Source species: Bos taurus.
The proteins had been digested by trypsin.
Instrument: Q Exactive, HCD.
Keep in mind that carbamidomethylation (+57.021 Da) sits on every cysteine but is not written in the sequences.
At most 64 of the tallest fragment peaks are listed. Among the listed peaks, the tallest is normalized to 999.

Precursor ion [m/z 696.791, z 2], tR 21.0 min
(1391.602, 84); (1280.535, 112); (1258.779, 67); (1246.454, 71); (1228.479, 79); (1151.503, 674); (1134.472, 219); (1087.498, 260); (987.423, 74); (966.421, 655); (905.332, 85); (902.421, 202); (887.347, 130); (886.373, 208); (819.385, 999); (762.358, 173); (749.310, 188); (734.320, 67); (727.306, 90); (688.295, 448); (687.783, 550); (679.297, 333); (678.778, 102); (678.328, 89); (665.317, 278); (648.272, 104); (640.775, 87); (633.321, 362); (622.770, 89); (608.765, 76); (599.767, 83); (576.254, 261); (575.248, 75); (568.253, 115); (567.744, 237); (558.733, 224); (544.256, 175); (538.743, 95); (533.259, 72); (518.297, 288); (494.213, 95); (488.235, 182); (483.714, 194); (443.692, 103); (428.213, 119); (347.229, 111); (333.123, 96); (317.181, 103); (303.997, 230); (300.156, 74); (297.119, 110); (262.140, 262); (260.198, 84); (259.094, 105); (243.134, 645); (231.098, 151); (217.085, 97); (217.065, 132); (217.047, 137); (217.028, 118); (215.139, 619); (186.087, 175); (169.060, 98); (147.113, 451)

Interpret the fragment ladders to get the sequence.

The precursor ion (m/z 696.791, charge 2+) has a neutral mass of 1391.567 Da.

y series from the C-terminal end, starting value H2O + H+ (19.018):
y1 147.113: +128.095 = K
y2 262.140: +115.027 = D
y4 488.235: +226.095 = maybe E + P; order not shown
y5 648.272: +160.037 = C(+57.02)
y6 749.310: +101.038 = T
y7 886.373: +137.063 = H
y8 987.423: +101.050 = T
y9 1134.472: +147.049 = F
Subtracting the last y ion from MH+: 258.10 = perhaps E + E

b ladder (N-terminus first), start = proton (1.007):
b2 259.094: +258.087 = perhaps E + E
b 905.332: +646.238 = a gap of unknown composition
b 1246.454: +341.122 = a gap of unknown composition
The gap from the last b ion to the whole peptide (MH+, less water) is 128.11, which corresponds to K

These singly charged ions give only part of the sequence: <gap 258.087>FTHTC<gap 226.095>DK.

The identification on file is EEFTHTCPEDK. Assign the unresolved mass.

Gap 258.087 -> EE (258.085)
Gap 226.095 -> PE (226.095)
Its calculated mass is 1391.566 Da, and the precursor gives 1391.567.

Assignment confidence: 0.99
Interpreted peaks: 147.113: y1, 231.098: a2, 259.094: b2, 262.140: y2, 443.692: y7++, 488.235: y4, 494.213: y8++, 558.733: y9-H2O++, 567.744: y9++, 648.272: y5, 687.783: precursor-H2O++, 727.306: b6-H2O, 749.310: y6, 886.373: y7, 887.347: b7-H2O, 905.332: b7, 987.423: y8, 1134.472: y9, 1228.479: b10-H2O, 1246.454: b10
Likely co-fragmented peptide: LEGQM[Oxidation]GEDGNSIK [z=2] - 243.134: b2, 260.198: y2, 300.156: b3, 347.229: y3, 428.213: b4, 518.297: y5, 575.248: b5, 633.321: y6, 762.358: y7, 819.385: y8, 966.421: y9, 1151.503: y11, 1280.535: y12